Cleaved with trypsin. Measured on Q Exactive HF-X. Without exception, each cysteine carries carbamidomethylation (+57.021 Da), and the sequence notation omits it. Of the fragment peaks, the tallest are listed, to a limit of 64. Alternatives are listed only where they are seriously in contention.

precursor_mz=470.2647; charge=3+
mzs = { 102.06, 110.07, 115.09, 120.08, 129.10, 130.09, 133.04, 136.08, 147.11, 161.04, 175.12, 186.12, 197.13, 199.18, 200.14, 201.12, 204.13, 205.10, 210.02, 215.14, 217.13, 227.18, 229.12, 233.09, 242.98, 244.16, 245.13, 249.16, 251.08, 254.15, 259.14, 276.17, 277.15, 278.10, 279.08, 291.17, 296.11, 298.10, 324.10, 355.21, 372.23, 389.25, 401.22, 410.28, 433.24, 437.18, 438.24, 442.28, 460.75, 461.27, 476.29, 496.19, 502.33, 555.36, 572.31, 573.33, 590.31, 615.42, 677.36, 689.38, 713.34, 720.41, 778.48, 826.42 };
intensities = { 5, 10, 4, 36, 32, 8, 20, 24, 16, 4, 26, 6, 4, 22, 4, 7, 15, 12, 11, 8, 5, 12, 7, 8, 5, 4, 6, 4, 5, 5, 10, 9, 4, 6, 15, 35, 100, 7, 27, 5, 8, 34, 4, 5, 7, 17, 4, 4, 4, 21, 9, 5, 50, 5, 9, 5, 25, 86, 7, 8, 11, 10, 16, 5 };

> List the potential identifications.
AKIYPFVEGISGK [99%]

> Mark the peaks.
| m/z | ion |
|---|---|
| 102.06 | immonium E |
| 120.08 | immonium F |
| 129.10 | y1-H2O |
| 130.09 | y1-NH3 |
| 136.08 | immonium Y |
| 147.11 | y1 |
| 186.12 | y2-H2O |
| 200.14 | b2 |
| 204.13 | y2 |
| 291.17 | y3 |
| 461.27 | y5 |
| 476.29 | b4 |
| 572.31 | y6-H2O |
| 590.31 | y6 |
| 689.38 | y7 |
| 720.41 | b6 |
Looks chimeric with: CYLILTR (2+, m/z 469.76): y1 175.12, y2 276.17, b2 324.10, y3 389.25, b3 437.18, y4 502.33, y5 615.42, y6 778.48